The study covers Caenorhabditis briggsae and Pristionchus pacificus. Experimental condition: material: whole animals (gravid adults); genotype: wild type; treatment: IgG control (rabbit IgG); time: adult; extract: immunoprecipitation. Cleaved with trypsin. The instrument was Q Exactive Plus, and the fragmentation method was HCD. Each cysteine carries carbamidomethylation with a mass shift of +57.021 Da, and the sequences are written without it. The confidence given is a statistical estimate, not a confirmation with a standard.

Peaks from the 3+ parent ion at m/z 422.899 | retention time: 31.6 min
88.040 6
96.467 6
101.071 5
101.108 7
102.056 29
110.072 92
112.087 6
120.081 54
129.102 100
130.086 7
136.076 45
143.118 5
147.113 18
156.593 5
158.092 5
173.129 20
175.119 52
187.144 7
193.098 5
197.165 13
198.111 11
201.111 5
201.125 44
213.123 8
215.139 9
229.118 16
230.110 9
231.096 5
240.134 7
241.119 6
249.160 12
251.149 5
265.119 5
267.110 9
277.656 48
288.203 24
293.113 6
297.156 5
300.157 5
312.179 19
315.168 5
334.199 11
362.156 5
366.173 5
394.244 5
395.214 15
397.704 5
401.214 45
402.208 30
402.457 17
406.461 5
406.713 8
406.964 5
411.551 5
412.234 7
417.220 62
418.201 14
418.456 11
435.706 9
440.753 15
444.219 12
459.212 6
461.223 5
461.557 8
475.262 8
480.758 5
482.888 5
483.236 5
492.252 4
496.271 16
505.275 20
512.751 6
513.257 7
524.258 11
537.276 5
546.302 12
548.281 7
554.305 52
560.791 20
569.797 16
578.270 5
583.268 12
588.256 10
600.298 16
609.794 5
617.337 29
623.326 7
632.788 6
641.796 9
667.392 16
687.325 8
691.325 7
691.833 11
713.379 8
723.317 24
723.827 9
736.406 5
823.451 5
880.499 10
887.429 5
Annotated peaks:
- y_1, 175.119
- y_2, 288.203
- y_4, 554.305
- y_4^2, 277.656
- y_5, 667.392
- y_5^2, 334.199
- y_8, 880.499
- y_8^2, 440.753
- y_9^2, 505.275
- y_10^2, 569.797
- b_6, 600.298
- b_7, 713.379
- y_1-NH3, 158.092
- y_4-NH3, 537.276
- y_9-H2O^2, 496.271
- y_10-H2O^2, 560.791
- b_2-H2O, 240.134
- b_2-NH3, 241.119
- b_6-NH3, 583.268
- a_1, 101.108
- parent-NH3^3, 417.220
- imm. E, 102.056
- imm. H, 110.072
- imm. R-NH3, 112.087
Candidates, best first: {"KEEGGVIHELR": "99%"}
Mods: none | Calculated monoisotopic mass: 1265.6728 Da | Share of listed intensity explained: 38% | Bonds covered: 7 of 10 | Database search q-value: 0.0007 | Organism: Pristionchus pacificus | Observed mass: 1265.675 Da
Probable co-eluting peptide: DIAASGVGR [z=2] - b_2 229.118, b_3 300.157, y_5 475.262, y_6 546.302, y_7 617.337